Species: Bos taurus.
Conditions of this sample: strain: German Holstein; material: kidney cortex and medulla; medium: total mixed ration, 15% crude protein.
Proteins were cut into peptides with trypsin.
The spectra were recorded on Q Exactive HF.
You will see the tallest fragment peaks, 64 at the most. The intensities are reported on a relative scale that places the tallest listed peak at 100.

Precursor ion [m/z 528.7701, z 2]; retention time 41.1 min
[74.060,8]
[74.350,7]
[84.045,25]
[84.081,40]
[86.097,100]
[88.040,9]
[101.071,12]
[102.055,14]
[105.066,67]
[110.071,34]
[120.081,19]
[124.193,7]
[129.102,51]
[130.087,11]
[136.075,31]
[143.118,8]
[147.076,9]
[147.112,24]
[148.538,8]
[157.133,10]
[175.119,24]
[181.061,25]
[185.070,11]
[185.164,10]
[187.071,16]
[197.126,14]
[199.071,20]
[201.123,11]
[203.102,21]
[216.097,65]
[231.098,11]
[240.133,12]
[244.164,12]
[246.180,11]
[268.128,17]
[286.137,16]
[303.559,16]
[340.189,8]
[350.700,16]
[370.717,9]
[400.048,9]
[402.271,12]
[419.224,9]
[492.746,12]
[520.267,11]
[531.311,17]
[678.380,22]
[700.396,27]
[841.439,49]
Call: SQYFEGVVK (0.99)
PTMs: none; Formula: C49H73N11O15; Share of listed intensity explained: 45%; Protein match: Protein kinase AMP-activated non-catalytic subunit gamma 2 (PRKAG2, A0A3Q1MSS5); Location: 501-509; Order taken from the database: S1-Q2, G6-V7
Peak labels:
immonium E-H2O: 84.05
immonium K-NH3: 84.08
immonium Q: 101.07
immonium E: 102.06
immonium F: 120.08
y1-H2O: 129.10
y1-NH3: 130.09
immonium Y: 136.08
y1: 147.11
b2-NH3: 199.07
b2: 216.10
y2: 246.18
internal EGV-H2O: 268.13
internal EGV: 286.14
y4: 402.27
y5: 531.31
y6: 678.38
y7: 841.44